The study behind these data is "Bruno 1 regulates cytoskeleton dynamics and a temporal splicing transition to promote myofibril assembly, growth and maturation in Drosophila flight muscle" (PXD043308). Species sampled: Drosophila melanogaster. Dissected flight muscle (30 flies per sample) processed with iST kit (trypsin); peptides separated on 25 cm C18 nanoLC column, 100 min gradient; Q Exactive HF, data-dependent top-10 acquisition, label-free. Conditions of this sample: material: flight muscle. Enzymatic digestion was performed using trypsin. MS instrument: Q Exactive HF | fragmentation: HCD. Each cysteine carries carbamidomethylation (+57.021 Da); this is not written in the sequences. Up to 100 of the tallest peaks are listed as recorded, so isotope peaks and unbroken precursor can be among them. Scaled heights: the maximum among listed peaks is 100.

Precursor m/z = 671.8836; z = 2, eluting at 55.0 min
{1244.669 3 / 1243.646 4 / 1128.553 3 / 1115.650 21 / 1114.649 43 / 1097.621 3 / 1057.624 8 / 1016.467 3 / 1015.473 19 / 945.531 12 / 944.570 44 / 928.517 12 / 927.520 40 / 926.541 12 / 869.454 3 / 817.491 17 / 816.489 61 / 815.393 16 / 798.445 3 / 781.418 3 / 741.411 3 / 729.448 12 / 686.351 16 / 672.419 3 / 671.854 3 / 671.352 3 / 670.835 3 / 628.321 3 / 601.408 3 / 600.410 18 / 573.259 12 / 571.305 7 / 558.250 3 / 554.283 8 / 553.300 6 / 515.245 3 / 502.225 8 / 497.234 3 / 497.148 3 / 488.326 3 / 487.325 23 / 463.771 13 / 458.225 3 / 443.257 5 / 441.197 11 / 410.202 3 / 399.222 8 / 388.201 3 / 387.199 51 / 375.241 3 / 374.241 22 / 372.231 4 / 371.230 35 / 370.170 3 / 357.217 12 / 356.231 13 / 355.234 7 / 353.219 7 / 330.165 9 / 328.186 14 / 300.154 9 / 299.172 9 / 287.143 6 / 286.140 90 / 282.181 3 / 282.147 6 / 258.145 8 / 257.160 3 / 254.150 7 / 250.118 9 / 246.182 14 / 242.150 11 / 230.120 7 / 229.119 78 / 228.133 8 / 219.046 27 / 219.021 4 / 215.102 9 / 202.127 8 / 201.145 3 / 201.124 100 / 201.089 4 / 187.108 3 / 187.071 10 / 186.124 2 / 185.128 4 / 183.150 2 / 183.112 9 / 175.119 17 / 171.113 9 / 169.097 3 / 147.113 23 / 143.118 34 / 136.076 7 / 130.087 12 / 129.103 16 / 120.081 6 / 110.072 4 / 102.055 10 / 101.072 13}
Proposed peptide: VEGIQSELLQVK 99%
Theoretical neutral mass: 1341.7504 Da
Share of listed intensity explained: 68%
Backbone bonds with an ion: 10 of 11
Protein: LD35843p (Dmel\CG8187, Q7K1W5)
Protein positions: 138-149
Protein's organism: Drosophila melanogaster
Precursor neutral mass: 1341.753 Da
Matched peaks: 101.07 -> imm. Q; 102.06 -> imm. E; 129.10 -> y1-H2O; 130.09 -> y1-NH3; 143.12 -> int(GI-CO); 147.11 -> y1; 171.11 -> int(GI); 187.07 -> int(EG); 201.12 -> a2; 202.13 -> a2 M+1; 228.13 -> int(QV); 229.12 -> b2; 230.12 -> b2 M+1; 242.15 -> int(IQ); 246.18 -> y2; 258.15 -> a3; 282.15 -> int(EGI-H2O); 286.14 -> b3; 287.14 -> b3 M+1; 299.17 -> int(GIQ); 300.15 -> int(EGI); 330.17 -> int(SEL); 355.23 -> int(LLQ); 356.23 -> y3-H2O; 357.22 -> y3-NH3; 371.23 -> a4; 372.23 -> a4 M+1; 374.24 -> y3; 375.24 -> y3 M+1; 399.22 -> b4; 458.23 -> int(IQSE); 463.77 -> y8-H2O²⁺; 487.33 -> y4; 488.33 -> y4 M+1; 600.41 -> y5; 601.41 -> y5 M+1; 729.45 -> y6; 816.49 -> y7; 817.49 -> y7 M+1; 926.54 -> y8-H2O; 927.52 -> y8-NH3; 928.52 -> y8-NH3 M+1; 1057.62 -> y9; 1097.62 -> y10-NH3; 1114.65 -> y10; 1115.65 -> y10 M+1
Apparently also in the isolation window: VDLAEELADPDR (2+, m/z 671.83): 175.12 -> y1; 215.10 -> b2; 328.19 -> b3; 387.20 -> y3; 502.23 -> y4; 686.35 -> y6; 815.39 -> y7; 1015.47 -> y9; 1128.55 -> y10